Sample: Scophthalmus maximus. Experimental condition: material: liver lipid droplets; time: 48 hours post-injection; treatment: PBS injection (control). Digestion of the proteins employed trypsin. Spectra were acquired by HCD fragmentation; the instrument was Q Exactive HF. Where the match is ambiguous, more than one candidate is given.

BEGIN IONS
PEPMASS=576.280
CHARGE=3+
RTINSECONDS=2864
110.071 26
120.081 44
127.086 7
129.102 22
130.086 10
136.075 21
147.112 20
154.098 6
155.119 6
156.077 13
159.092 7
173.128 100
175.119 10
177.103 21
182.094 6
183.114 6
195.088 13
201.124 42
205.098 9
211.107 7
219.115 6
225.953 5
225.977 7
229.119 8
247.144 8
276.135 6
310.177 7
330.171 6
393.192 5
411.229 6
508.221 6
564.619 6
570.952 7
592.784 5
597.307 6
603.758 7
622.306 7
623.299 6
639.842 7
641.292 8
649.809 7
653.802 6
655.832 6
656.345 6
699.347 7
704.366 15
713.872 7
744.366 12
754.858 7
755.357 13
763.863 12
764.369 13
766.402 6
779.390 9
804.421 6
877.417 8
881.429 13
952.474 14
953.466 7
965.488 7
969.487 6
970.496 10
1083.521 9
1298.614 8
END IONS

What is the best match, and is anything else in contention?
TVEVNTMAHFWTYK (99%)

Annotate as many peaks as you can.
- 173.128: a2
- 120.081: imm(F)
- 201.124: b2
- 110.071: imm(H)
- 129.102: y1-H2O
- 136.075: imm(Y)
- 147.112: y1
- 952.474: y7
- 755.357: y12-NH3(2+)
- 881.429: y6
- 764.369: y12(2+) 13C
- 763.863: y12(2+)
- 744.366: y5
- 130.086: y1-NH3
- 1083.521: y8
- 641.292: y10-NH3(2+)
- 1298.614: y10
- 229.119: int. VE
- 699.347: y11(2+)
- 310.177: y2
- 754.858: y12-H2O(2+)
- 159.092: imm(W)
- 211.107: int. VE-H2O
- 649.809: y10(2+)
- 183.114: b2-H2O
- 411.229: y3
- 330.171: b3
- 597.307: y4
- 592.784: y9(2+)

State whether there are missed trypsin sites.
No, none.

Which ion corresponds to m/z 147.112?
Peak at m/z 147.112, assigned y1: the last residue (K), charge 1+.

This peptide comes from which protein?
Synenkephalin (F2P81_001138, A0A6A4TQH0), residues 417 to 430; number of other genes with the same peptide: 2.